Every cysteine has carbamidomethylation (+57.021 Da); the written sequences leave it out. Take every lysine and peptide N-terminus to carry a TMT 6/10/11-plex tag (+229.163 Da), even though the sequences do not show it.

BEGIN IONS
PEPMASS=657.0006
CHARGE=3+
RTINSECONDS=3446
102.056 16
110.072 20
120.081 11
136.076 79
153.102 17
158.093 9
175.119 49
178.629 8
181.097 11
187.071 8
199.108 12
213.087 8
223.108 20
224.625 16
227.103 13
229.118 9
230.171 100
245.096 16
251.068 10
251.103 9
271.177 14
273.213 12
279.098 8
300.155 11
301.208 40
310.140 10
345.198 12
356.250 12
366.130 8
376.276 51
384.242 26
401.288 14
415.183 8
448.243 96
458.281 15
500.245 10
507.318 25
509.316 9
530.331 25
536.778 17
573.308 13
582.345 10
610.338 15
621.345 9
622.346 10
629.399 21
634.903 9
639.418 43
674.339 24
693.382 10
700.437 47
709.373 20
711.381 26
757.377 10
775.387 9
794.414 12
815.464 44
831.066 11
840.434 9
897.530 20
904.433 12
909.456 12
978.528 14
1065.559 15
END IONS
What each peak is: y1 = 175.12; y3 = 401.29; y4 = 530.33; y5 = 629.40; y6 = 700.44; y7 = 815.46; y8 = 978.53; y9 = 1065.56; b1 = 301.21; b2 = 448.24; b4 = 674.34; b5 = 775.39; b6 = 904.43; y1-17 = 158.09; y2-17 = 271.18; b2-64 = 384.24; b4-64 = 610.34; b5-18 = 757.38; b6-64 = 840.43; a1 = 273.21; int DA = 187.07; int PE-28 = 199.11; int SY-28 = 223.11; int PE = 227.10; int VE = 229.12; int M(ox)P = 245.10; int SY = 251.10; int YD = 279.10; int AVE = 300.16; int SYD = 366.13; int DAVE = 415.18; imm E = 102.06; imm Y = 136.08; intact tag = 230.17
Top candidate: AM(ox)PETESYDAVEIIR
Posterior probability: 99%
Modifications: oxidation on M2; Formula: C82[13C]4H138N19[15N]O30S; Monoisotopic mass: 1967.9713 Da; Precursor error: +4.4 ppm; Bond coverage: 12 of 14; Protein: Xin actin-binding repeat-containing protein 2 (Xirp2, Q4U4S6); Taxon: Mus musculus; Precursor neutral mass: 1967.980 Da; Order taken from the database: P3-E4

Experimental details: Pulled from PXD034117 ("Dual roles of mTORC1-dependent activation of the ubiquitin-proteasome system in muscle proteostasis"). The specimen is from Mus musculus. Sample conditions: material: skeletal muscle. The peptides result from digestion with trypsin. Instrument | Q Exactive HF.